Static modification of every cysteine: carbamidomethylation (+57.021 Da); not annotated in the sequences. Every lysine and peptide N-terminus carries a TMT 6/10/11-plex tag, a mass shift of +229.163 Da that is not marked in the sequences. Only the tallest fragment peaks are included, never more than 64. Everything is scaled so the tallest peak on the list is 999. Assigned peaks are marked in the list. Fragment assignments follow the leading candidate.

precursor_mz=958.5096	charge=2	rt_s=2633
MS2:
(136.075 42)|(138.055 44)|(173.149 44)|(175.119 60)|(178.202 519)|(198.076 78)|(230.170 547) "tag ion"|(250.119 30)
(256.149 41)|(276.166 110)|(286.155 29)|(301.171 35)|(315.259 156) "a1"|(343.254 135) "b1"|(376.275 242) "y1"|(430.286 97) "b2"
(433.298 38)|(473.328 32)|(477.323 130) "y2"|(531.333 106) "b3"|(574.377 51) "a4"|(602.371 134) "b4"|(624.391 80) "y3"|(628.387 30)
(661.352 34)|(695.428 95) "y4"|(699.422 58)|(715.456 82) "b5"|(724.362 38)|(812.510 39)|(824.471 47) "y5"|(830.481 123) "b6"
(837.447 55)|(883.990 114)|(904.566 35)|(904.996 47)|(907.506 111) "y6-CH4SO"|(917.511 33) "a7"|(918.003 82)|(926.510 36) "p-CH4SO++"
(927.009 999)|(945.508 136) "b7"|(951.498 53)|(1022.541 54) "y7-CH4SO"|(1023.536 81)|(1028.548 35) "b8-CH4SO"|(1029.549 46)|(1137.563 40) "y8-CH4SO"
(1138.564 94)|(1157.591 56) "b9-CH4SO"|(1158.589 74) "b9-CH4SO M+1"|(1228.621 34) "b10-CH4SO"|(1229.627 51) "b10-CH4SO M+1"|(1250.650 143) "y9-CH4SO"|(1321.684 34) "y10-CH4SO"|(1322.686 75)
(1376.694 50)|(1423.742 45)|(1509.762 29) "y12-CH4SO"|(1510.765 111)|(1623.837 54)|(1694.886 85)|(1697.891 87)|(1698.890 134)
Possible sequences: {"ISTAIDDM[Oxidation]EAFTK": "99%"}
Modifications: oxidation on M8; Calculated monoisotopic mass: 1915.0014 Da; Explained intensity: 45%; Cleavages seen: 12 of 12; Protein: Deoxynucleoside triphosphate triphosphohydrolase SAMHD1 (Samhd1, Q60710)

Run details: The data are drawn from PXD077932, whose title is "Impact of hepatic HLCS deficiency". The biological source of the sample is Mus musculus. Conditions of this sample: run type: fraction series; material: liver; genotype: Hlcs floxed; time: 24 h fasted; tmt mix: eGFP-injected control and iCre-injected Hlcs liver knockout; fraction: 1. Protease used: trypsin. Spectra from Orbitrap Fusion Lumos, fragmentation method HCD.